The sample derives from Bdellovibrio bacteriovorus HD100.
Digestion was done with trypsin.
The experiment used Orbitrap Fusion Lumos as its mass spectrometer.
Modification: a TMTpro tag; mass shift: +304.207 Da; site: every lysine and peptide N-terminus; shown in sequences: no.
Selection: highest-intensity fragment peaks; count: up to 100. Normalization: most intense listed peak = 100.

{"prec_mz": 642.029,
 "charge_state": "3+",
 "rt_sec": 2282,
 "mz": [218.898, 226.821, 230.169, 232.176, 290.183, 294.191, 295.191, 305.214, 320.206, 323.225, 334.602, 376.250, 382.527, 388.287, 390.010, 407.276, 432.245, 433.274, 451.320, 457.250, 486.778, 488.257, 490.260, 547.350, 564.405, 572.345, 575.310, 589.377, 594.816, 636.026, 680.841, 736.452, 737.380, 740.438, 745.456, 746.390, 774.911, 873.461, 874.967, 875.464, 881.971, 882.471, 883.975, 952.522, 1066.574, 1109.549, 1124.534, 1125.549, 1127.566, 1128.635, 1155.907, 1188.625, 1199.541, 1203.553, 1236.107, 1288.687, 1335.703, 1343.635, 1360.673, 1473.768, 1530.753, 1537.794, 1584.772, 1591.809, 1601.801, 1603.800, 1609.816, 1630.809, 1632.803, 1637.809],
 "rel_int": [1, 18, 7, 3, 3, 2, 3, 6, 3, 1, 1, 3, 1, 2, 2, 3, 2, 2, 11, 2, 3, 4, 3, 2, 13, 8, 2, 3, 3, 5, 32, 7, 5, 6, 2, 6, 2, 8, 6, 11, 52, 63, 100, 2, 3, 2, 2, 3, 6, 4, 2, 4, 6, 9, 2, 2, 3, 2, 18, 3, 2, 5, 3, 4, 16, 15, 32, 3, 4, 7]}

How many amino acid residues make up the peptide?
Residue count: 13.

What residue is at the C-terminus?
Lysine [K].

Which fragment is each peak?
451.320 is y1 +K; 564.405 is y2 +L; 736.452 is y4 +GD; 952.522 is y6 +SE; 1066.574 is y7 +N; 1335.703 is y10 +PAT; 774.911 is y12(2+) +GR; 376.250 is b1 +A; 433.274 is b2 +G; 589.377 is b3 +R; 295.191 is b3(2+); 486.778 is b7(2+); 1188.625 is b9 +SE; 594.816 is b9(2+); 1360.673 is b11 +GD; 680.841 is b11(2+); 1473.768 is b12 +L; 737.380 is b12(2+); 575.310 is y8-H2O(2+); 572.345 is b3-NH3; 740.438 is b5-NH3; 1343.635 is b11-NH3; 636.026 is parent-H2O(3+); 305.214 is intact tag

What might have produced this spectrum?
AGRPATNSEGDLK
Match probability: 99%

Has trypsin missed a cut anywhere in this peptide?
No missed sites.

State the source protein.
Membrane-bound lytic murein transglycosylase D (mltD, Q6MNV5), residues 26 to 38.

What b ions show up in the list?
b1, b2, b3, b7, b9, b11 and b12.